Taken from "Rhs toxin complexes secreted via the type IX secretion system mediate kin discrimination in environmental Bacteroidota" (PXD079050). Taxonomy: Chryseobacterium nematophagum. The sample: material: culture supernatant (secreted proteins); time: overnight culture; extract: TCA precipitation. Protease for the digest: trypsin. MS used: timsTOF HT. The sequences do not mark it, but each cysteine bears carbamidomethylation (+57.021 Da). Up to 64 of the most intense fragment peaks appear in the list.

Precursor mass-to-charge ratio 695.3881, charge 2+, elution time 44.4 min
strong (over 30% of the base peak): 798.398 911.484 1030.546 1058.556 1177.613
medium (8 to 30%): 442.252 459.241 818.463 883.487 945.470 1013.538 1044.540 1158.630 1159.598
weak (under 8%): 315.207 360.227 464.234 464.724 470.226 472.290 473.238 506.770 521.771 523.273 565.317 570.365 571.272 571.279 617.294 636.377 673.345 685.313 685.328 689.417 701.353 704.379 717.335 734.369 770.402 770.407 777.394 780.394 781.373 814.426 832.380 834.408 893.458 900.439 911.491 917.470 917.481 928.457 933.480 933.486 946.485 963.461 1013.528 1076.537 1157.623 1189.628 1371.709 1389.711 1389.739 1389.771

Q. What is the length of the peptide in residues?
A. Its length is 12 residues.

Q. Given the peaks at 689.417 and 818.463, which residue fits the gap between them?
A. The difference is 129.046, which corresponds to glutamate (E), residue mass 129.043.

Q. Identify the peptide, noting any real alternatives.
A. {"IVFPDEKTNLLT": "99%"}

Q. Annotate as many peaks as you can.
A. 360.227 is b3, 470.226 is int(PDEK), 473.238 is int(EKTN), 506.770 is y9-H2O++, 571.272 is int(PDEKT), 685.313 is int(PDEKTN), 689.417 is y6, 701.353 is b6, 818.463 is y7, 933.486 is y8, 1030.546 is y9, 1044.540 is b9, 1157.623 is b10, 1159.598 is y10-H2O, 1177.613 is y10, 1389.771 is parent

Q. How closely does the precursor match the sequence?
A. A theoretical m/z of 695.3848 puts the error at +4.7 ppm.

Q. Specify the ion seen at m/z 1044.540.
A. That peak, m/z 1044.540, is b9: the first 9 residues (IVFPDEKTN), charge 1+.

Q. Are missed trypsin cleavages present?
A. Cleavage did not occur after K7; the total is 1.